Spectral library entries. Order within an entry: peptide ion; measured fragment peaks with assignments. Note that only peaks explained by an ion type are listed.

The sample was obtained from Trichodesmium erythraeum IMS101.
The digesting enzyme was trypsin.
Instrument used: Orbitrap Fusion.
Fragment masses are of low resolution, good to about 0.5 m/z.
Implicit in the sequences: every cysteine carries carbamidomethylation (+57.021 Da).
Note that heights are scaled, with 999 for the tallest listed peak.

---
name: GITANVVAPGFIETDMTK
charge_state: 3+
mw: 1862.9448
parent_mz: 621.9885
MZ: [143.12, 147.02, 171.02, 248.07, 272.07, 379.11, 538.18, 539.19, 556.23, 570.19, 595.18, 616.27, 635.23, 724.20, 725.24, 837.31, 838.24, 1041.35, 1138.38, 1139.47]
I: [705, 345, 484, 299, 521, 363, 316, 448, 349, 372, 530, 999, 978, 963, 533, 618, 317, 937, 631, 520]
label: ["a2", "y1", "b2", "y2", "b3", "y3", "b6-H2O", "b6-NH3", "b6", "y10++", "y5", "p-H2O+++", "b13++", "y6", "y6 isotope", "y7", "y7 isotope", "y9", "y10", "y10 isotope"]
How sure: 99%

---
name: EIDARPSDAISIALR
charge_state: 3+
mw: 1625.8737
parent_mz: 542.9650
MZ: [157.04, 175.05, 215.07, 288.12, 340.02, 359.15, 372.07, 385.14, 472.24, 559.29, 560.24, 567.17, 635.77, 672.31, 673.29, 692.76, 743.37, 744.28, 840.46, 866.33, 867.25, 884.26, 885.38, 937.32, 955.35, 956.31, 1042.50, 1043.57]
I: [45, 171, 272, 57, 36, 328, 36, 42, 204, 999, 289, 153, 137, 132, 40, 329, 89, 39, 67, 624, 322, 94, 56, 464, 81, 41, 93, 35]
label: ["y1-H2O", "y1", "a2", "y2", "b3-H2O", "y3", "y7++", "b7++", "y4", "y5", "y5 isotope", "b5-H2O", "y12++", "y6", "y6 isotope", "y13++", "y7", "y7 isotope", "y8-H2O", "b8-H2O", "b8-H2O isotope", "b8", "b8 isotope", "b9-H2O", "b9", "b9 isotope", "y10", "y10 isotope"]
How sure: 99%